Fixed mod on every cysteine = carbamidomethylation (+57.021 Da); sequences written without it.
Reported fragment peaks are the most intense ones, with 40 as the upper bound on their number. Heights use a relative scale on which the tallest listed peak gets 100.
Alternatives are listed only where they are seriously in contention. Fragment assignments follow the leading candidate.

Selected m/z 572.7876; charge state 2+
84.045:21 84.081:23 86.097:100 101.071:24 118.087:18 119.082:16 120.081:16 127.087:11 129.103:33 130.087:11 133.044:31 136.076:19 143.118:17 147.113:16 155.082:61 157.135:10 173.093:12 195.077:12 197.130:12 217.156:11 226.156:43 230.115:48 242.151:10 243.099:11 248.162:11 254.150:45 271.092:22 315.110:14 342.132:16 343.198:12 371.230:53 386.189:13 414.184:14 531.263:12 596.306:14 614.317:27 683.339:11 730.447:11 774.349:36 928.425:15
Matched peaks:
m/z 118.087: y1+
m/z 217.156: y2+
m/z 371.230: y4+
m/z 531.263: y5+
m/z 230.115: b2+
m/z 343.198: b3+
m/z 614.317: b6+
m/z 774.349: b7+
m/z 928.425: b9+
m/z 596.306: b6-H2O+
m/z 254.150: int. PGV
m/z 414.184: int. CPGV
m/z 84.045: E-H2O immonium
m/z 86.097: L/I immonium
m/z 101.071: Q immonium
m/z 133.044: C(cam) immonium
Leading candidate: TQLEAACPGVV - 99%
Modifications: only the fixed ones
Cleavages seen: 6 of 10
Cleavage: one end was not made by the enzyme

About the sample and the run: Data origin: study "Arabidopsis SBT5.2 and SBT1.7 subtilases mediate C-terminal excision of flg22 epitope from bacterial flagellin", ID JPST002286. The study sought Arabidopsis apoplastic proteases that cleave bacterial flagellin at the C-terminus of the flg22 epitope. Proteins secreted into submerged culture medium were separated by native two-dimensional electrophoresis, active gel pieces were found with a fluorescence-quenching substrate and identified by in-gel digestion proteomics. Flagellin digests made with medium from wild-type and subtilase mutant plants were compared, and the leaf apoplast proteome was compared with the submerged culture medium proteome. Conditions of this sample: organism: Arabidopsis thaliana; strain: Columbia; material: submerged culture medium; genotype: wild type; medium: B5 liquid medium with 1% sucrose; extract: Lys-C/trypsin digest. Digestion: trypsin. The peptide ions were fragmented by HCD; the mass spectrometer was Q Exactive.